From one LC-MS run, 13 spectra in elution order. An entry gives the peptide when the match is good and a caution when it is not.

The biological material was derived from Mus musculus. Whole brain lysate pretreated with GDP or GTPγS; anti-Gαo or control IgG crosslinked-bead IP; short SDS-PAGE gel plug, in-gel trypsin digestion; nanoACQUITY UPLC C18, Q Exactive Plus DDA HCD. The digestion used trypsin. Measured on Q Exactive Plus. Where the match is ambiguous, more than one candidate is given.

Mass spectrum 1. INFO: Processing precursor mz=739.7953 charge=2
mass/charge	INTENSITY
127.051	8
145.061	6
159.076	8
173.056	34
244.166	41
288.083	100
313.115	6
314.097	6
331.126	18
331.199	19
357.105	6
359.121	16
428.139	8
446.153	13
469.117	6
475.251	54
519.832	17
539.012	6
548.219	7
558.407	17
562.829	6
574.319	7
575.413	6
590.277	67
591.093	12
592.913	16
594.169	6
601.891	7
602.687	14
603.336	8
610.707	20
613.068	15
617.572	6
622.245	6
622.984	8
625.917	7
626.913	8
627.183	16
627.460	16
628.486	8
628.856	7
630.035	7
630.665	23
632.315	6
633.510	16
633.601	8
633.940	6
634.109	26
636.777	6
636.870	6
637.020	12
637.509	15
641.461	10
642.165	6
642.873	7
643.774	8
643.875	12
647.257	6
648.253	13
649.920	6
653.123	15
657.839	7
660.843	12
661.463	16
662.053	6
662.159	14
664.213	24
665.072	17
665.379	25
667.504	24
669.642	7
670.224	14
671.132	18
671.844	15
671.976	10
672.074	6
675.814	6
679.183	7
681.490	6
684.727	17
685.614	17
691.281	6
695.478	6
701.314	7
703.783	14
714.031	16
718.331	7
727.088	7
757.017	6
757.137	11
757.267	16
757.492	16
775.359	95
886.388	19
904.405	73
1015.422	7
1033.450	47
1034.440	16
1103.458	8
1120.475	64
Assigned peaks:
a2	145.06
AS internal	159.08
b2	173.06
y2	244.17
b3	288.08
a4	331.13
y3	331.20
b4	359.12
b5-18	428.14
b5	446.15
y5	475.25
y6	590.28
y7-17	701.31
y7	718.33
y8	775.36
y9-18	886.39
y9	904.41
y10-18	1015.42
y10	1033.45
y11-17	1103.46
y11	1120.48
Plausible peptides:
1. GDDASEEGQN[Deamidated]GSSPK: very high
Precursor error: -3.0 ppm; From protein: Alpha-adducin (Add1, Q9QYC0); Taxon: Mus musculus

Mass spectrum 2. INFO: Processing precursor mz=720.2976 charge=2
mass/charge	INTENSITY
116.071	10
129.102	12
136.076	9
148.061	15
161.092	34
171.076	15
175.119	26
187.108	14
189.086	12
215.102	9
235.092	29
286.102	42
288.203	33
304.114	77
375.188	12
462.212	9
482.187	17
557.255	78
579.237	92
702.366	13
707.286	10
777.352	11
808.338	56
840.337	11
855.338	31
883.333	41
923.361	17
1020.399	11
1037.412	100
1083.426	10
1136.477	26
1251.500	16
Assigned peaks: none
Plausible peptides: unidentified

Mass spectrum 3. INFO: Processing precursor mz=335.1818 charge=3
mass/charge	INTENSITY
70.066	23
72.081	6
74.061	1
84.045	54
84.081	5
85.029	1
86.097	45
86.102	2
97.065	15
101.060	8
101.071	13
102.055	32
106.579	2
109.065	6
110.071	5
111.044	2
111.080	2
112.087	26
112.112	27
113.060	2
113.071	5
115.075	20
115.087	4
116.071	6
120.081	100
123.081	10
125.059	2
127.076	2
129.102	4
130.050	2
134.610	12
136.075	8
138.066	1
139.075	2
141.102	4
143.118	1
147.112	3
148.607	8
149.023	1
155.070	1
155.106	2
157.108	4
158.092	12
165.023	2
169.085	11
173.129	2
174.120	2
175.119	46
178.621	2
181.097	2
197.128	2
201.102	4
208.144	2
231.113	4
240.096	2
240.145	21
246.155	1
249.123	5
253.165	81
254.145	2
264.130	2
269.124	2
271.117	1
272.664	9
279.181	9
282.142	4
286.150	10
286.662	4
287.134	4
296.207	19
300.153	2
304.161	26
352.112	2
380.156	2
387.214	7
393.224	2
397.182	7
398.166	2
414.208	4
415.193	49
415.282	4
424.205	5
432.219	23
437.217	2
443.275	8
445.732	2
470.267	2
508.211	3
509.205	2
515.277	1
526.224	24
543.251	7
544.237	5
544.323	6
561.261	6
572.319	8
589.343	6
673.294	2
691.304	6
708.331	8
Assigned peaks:
immonium E-18	84.05
immonium L/I	86.10
immonium Q	101.07
immonium E	102.06
immonium R-17	112.09
a1	112.11
immonium F	120.08
b2(2+)	148.61
y1-18	157.11
y1-17	158.09
y1	175.12
b2-17	279.18
y2-18	286.15
b4(2+)	286.66
y2-17	287.13
b2	296.21
y2	304.16
y3-18	414.21
y3-17	415.19
a3	415.28
y6-17(2+)	424.21
y3	432.22
b3	443.28
y4-18	543.25
y4-17	544.24
a4	544.32
y4	561.26
b4	572.32
y5-17	691.30
y5	708.33
Plausible peptides:
1. [Delta:H(2)C(2)]-LRFEQER: high
Precursor error: -1.1 ppm

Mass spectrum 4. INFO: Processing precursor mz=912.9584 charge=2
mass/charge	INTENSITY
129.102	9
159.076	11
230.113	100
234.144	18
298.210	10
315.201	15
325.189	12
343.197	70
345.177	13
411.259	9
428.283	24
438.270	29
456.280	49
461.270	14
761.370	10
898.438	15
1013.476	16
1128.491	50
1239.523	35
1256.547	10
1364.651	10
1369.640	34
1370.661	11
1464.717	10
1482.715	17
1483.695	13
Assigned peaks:
y1-18	129.10
b2	159.08
b3	230.11
y2	234.14
ALL internal	298.21
a4	315.20
b4-18	325.19
b4	343.20
y3-17	345.18
a5	428.28
b5-18	438.27
b5	456.28
y4	461.27
y7	761.37
y8	898.44
y9	1013.48
y10	1128.49
y11-17	1239.52
y11	1256.55
b13	1364.65
y12	1369.64
y13-18	1464.72
y13	1482.72
Plausible peptides:
1. SAALLLQN[Deamidated]DHNADVQSK: very high
Precursor error: +0.5 ppm; From protein: Ankyrin-2 (Ank2, Q8C8R3); Taxon: Mus musculus

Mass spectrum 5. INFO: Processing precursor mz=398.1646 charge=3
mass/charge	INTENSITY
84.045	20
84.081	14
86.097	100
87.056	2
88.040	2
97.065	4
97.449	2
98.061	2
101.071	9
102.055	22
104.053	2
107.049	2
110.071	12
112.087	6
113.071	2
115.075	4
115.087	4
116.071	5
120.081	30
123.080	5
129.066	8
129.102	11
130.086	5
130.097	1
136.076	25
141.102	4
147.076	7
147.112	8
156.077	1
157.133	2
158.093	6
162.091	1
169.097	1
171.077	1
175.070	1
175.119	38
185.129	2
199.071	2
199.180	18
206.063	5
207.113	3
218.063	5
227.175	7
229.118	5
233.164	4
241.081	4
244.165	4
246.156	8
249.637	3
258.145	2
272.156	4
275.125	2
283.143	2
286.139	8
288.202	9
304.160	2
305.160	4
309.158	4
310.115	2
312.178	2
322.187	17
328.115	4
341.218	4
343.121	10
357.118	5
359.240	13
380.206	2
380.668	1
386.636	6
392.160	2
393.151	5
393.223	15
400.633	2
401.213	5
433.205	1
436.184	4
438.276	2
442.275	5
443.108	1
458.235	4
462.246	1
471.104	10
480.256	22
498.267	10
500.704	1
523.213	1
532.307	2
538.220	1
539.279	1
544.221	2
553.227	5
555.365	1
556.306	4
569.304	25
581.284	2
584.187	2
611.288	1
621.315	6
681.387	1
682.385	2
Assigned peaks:
immonium E-18	84.05
immonium L/I	86.10
immonium E	102.06
immonium R-17	112.09
immonium F	120.08
a2	147.08
y1-17	158.09
b2	175.07
y1	175.12
y2-17	305.16
y2	322.19
precursor-18(3+)	392.16
y3	393.22
a4	443.11
y4-18	462.25
b4	471.10
y4	480.26
y8-18(2+)	500.70
y9-18(2+)	544.22
y9(2+)	553.23
b5	584.19
Plausible peptides:
1. SSEEIESAFR and a calcium ion in place of two protons (+37.947 Da), position not fixed by the fragments: high
From protein: Spectrin alpha chain, non-erythrocytic 1 (Sptan1, P16546); Taxon: Mus musculus

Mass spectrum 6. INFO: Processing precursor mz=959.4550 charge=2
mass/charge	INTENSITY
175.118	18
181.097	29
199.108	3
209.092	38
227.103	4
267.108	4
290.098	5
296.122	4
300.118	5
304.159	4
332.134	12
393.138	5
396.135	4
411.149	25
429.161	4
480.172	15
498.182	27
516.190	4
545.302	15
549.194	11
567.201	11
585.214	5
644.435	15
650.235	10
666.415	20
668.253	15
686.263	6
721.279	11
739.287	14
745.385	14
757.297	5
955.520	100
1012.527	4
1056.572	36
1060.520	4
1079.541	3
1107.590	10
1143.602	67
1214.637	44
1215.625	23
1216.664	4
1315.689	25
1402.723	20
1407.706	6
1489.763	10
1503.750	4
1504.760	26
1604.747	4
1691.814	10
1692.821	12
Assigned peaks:
y1	175.12
a2	199.11
b2-18	209.09
b2	227.10
SDS internal	290.10
b3-18	296.12
PSD internal	300.12
y2	304.16
b4-18	411.15
b4	429.16
b5-18	498.18
b5	516.19
y4	545.30
b6-18	585.21
b7-18	686.26
y6	745.39
b8-18	757.30
y8	955.52
y9	1056.57
y10	1143.60
y11	1214.64
y12	1315.69
y13	1402.72
y14	1489.76
y15	1604.75
y16	1691.81
y16 isotope	1692.82
Plausible peptides:
1. [Acetyl]-SPSDSSTASTPIAEQIER: high
Precursor error: -0.5 ppm; From protein: Drebrin (Dbn1, Q9QXS6); Taxon: Mus musculus

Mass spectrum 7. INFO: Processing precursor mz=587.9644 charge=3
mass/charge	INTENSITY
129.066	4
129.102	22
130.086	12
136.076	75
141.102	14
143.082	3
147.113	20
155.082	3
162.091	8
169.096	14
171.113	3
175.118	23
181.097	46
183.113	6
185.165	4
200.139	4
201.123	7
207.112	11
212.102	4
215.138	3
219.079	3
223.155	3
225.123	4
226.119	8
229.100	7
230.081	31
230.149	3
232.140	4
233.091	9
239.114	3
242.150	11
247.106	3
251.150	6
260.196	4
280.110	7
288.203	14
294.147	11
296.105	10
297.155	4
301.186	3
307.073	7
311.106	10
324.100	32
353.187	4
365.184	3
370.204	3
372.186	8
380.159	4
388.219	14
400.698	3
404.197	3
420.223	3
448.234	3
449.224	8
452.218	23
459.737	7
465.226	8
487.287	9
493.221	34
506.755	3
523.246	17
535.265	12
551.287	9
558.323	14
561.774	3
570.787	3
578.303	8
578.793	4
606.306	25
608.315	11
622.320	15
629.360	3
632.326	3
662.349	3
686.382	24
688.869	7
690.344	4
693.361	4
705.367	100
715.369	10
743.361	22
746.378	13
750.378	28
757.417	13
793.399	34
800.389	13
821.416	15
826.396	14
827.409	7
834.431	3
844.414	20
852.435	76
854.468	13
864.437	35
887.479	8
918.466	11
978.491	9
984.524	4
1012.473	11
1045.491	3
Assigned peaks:
y1-18	129.10
y1-17	130.09
y1	147.11
PAG internal	226.12
a2	229.10
y2-64	230.15
AAV internal	242.15
y2	294.15
PAGA internal	297.16
y3-64	301.19
y3	365.18
b6(2+)	372.19
y4-64	388.22
y4	452.22
y10(2+)	459.74
a4	465.23
y5-64	487.29
b4	493.22
b9(2+)	506.76
b10(2+)	535.27
y5	551.29
y6-64	558.32
b11-18(2+)	561.77
b11(2+)	570.79
y12(2+)	578.79
b5	606.31
y6	622.32
y7-64	629.36
y8-64	686.38
b14-18(2+)	690.34
y7	693.36
a6	715.37
b6	743.36
y8	750.38
y9-64	757.42
y9	821.42
b7-18	826.40
b7	844.41
y10-64	854.47
y10	918.47
Plausible peptides:
1. C[Pyro-carbamidomethyl]IVHIHTPAGAAVSAM[Oxidation]K: moderate

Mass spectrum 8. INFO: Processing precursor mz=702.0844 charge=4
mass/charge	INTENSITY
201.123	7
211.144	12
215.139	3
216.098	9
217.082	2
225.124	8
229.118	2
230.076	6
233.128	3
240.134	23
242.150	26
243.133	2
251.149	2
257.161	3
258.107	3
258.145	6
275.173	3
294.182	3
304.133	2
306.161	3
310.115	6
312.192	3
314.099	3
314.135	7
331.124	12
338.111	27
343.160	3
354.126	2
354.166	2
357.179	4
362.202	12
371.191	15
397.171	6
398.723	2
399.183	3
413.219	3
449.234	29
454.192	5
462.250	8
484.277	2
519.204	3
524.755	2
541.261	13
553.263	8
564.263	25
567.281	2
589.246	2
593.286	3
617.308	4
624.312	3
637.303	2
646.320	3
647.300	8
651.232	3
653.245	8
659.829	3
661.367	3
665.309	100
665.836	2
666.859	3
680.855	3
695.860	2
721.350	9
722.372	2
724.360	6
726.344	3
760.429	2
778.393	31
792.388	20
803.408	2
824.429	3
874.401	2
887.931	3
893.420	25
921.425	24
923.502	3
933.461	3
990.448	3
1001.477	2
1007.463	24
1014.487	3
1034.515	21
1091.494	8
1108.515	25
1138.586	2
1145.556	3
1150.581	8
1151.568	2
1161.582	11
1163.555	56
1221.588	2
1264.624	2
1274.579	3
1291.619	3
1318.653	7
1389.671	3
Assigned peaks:
DI-28 internal	201.12
LP internal	211.14
IT internal	215.14
TN internal	216.10
TD internal	217.08
y4(2+)	225.12
DI internal	229.12
ND internal	230.08
b3-98	240.13
EL internal	243.13
IH internal	251.15
y2-18	257.16
y2-17	258.15
y2	275.17
PIT-18 internal	294.18
a3	310.12
PIT internal	312.19
PTD internal	314.14
TND internal	331.12
b3	338.11
NDI internal	343.16
y3	362.20
y4	449.23
PITND internal	541.26
b6-98	553.26
y5	564.26
y6-18	647.30
b6	651.23
y12(2+)	659.83
y6	665.31
y7	778.39
b8-98	803.41
y8	893.42
y9-17	990.45
y9	1007.46
y10-17	1091.49
y10	1108.52
y11	1221.59
y12	1318.65
Plausible peptides:
1. VGT[Phospho]PTDIHSEKELPITNDITDSSQK: high
Precursor error: -1.1 ppm; From protein: Ankyrin-2 (Ank2, Q8C8R3); Taxon: Mus musculus

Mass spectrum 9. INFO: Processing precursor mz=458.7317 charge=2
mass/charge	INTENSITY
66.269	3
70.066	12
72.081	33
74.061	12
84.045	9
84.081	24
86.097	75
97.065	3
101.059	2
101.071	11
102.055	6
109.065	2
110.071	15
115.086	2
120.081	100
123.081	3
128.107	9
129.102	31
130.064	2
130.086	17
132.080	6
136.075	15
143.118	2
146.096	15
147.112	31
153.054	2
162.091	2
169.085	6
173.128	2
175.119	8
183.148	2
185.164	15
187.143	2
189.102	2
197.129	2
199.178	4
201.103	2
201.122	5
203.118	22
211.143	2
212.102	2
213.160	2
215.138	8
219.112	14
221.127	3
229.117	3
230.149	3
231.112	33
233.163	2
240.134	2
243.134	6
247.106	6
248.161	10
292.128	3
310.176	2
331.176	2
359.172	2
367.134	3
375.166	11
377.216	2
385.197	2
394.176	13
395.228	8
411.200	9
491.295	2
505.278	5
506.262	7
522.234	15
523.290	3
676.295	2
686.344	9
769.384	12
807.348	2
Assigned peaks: none
Plausible peptides: unknown

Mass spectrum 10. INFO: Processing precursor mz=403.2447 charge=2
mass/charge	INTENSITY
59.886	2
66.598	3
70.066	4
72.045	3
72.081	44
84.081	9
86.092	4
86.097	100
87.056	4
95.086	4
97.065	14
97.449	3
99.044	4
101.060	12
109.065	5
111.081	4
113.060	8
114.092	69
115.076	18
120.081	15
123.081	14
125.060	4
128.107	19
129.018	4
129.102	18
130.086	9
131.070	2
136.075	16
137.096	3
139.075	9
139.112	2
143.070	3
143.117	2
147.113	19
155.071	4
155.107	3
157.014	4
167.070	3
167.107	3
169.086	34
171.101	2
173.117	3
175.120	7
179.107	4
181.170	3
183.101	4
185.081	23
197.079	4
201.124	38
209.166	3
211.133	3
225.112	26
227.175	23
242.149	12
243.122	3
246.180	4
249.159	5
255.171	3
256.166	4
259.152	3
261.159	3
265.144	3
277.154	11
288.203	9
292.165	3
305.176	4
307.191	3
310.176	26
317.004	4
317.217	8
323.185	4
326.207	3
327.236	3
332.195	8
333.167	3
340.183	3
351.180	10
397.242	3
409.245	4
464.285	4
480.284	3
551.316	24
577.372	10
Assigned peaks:
immonium V	72.08
immonium K-17	84.08
immonium L/I	86.10
a1	114.09
y1-18	129.10
y1-17	130.09
immonium Y	136.08
y1	147.11
a2	227.18
AAV internal	242.15
b2	255.17
LAA internal	256.17
y2-18	292.17
y2	310.18
b3	326.21
b4	397.24
y3	409.25
y4	480.28
y5	551.32
Plausible peptides:
1. [Acetyl]-VLAAVYK: moderate

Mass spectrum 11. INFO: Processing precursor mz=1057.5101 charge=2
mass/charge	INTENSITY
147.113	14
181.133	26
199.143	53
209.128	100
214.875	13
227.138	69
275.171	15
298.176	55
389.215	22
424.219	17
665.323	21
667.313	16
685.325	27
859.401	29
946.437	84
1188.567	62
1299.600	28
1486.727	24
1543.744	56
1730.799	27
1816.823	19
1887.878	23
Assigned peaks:
y1	147.11
a2	199.14
b2-18	209.13
b2	227.14
y2	275.17
b3	298.18
y3	389.22
b5-18	424.22
y5	665.32
b8-18	667.31
b8	685.33
y7	859.40
y8	946.44
y10	1188.57
y11-17	1299.60
y13	1486.73
y14	1543.74
y17	1816.82
y18	1887.88
Plausible peptides:
1. [Acetyl]-LAASGEGGLQELSGHFENQK: high
Precursor error: -0.9 ppm; From protein: Drebrin (Dbn1, Q9QXS6); Taxon: Mus musculus

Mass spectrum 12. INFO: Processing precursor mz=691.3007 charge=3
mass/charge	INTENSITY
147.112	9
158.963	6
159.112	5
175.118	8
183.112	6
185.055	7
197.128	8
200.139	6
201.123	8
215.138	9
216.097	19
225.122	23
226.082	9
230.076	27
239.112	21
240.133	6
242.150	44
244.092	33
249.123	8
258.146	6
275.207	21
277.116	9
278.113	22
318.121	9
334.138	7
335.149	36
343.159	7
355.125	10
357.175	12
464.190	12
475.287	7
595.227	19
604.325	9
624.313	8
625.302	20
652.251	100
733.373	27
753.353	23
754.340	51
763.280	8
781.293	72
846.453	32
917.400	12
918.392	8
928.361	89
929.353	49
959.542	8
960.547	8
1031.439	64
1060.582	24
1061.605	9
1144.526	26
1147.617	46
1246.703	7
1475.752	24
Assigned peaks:
y1	175.12
b2	239.11
FE-28 internal	249.12
FE internal	277.12
YN internal	278.11
y2-17	318.12
FEG internal	334.14
y2	335.15
y3	464.19
y4	595.23
y5	652.25
b7	754.34
y6-18	763.28
y6	781.29
b8	917.40
y7	928.36
b9	1031.44
b10	1144.53
Plausible peptides:
1. THN[Deamidated]SALEYNIFEGMEC[Carbamidomethyl]R: high
2. THNSALEYN[Deamidated]IFEGMEC[Carbamidomethyl]R: very low
Precursor error: +1.3 ppm; From protein: Dihydropyrimidinase-related protein 2 (Dpysl2, O08553); Taxon: Mus musculus

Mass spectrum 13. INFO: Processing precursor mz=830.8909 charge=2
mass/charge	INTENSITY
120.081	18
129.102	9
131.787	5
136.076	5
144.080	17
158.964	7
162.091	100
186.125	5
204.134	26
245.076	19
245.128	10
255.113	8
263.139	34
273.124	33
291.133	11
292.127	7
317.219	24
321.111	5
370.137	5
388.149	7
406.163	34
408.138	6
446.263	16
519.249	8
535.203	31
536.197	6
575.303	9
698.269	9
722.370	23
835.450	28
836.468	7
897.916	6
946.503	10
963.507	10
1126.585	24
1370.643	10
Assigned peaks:
immonium F	120.08
y1-18	129.10
immonium Y	136.08
a1	162.09
y2-18	186.13
y2	204.13
DE internal	245.08
a2	263.14
b2-18	273.12
b2	291.13
YQ internal	292.13
y3	317.22
b3-18	388.15
b3	406.16
DEY internal	408.14
y4	446.26
b4	535.20
DEYQ internal	536.20
y5	575.30
b5	698.27
y6	722.37
y7	835.45
y8-17	946.50
y8	963.51
y9	1126.59
y11	1370.64
Plausible peptides:
1. [Acetyl]-FTDEYQLFEELGK: high
Precursor error: +0.3 ppm; From protein: Calcium/calmodulin-dependent protein kinase type II subunit delta (Camk2d, Q6PHZ2); Taxon: Mus musculus